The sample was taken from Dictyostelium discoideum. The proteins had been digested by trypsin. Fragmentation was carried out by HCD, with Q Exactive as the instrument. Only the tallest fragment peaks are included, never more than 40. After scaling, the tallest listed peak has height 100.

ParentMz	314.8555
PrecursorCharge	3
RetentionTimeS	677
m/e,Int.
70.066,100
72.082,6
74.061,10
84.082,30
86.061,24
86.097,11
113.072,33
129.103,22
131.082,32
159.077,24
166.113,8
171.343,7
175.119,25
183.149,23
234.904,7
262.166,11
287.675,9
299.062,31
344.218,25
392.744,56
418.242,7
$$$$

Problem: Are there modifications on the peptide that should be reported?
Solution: Negative.

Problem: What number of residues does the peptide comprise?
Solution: 8 amino acid residues.

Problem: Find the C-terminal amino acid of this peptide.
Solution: R (arginine).

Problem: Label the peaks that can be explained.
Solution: 70.066 (Imm-P), 392.744 (y6 2+), 131.082 (a2), 84.082 (Imm-K-NH3), 175.119 (y1), 344.218 (y5 2+), 159.077 (b2), 262.166 (y6 3+), 86.097 (Imm-L/I), 74.061 (Imm-T), 287.675 (y4 2+), 166.113 (y2 2+)

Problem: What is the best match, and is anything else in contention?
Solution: GTPIKDRR (confidence 0.99)